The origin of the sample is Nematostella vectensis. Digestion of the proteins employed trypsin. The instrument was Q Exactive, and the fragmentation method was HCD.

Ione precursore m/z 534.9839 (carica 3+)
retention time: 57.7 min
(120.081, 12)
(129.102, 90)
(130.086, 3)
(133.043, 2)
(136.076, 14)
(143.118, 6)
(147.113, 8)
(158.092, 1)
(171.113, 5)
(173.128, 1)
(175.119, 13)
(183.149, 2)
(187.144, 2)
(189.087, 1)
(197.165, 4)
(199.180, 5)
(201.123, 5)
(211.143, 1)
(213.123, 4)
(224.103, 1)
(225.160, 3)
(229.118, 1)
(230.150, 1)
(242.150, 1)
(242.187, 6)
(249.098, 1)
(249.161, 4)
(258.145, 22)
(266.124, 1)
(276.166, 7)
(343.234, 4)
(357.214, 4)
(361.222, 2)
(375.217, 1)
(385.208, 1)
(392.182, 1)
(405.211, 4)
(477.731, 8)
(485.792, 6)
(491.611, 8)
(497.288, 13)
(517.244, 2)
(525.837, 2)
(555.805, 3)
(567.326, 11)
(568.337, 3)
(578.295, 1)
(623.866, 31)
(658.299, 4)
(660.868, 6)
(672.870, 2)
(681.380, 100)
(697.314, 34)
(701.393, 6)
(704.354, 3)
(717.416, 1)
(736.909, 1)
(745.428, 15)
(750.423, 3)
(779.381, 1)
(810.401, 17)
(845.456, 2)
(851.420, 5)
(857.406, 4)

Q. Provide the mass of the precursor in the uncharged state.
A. Neutral mass = 3 × (m/z − 1.00728) = 1601.930 Da.

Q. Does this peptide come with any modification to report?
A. No modifications to list.

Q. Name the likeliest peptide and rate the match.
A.
  LKDLYIRPSITQR | 0.99

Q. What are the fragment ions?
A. 136.08 is imm Y, 158.09 is y1-17, 175.12 is y1, 225.16 is b2-17, 242.19 is b2, 357.21 is b3, 392.18 is int(DLY), 485.79 is y8^2+, 497.29 is y12^3+, 567.33 is y9^2+, 623.87 is y10^2+, 672.87 is y11-17^2+, 681.38 is y11^2+, 701.39 is y6, 736.91 is y12-17^2+, 745.43 is y12^2+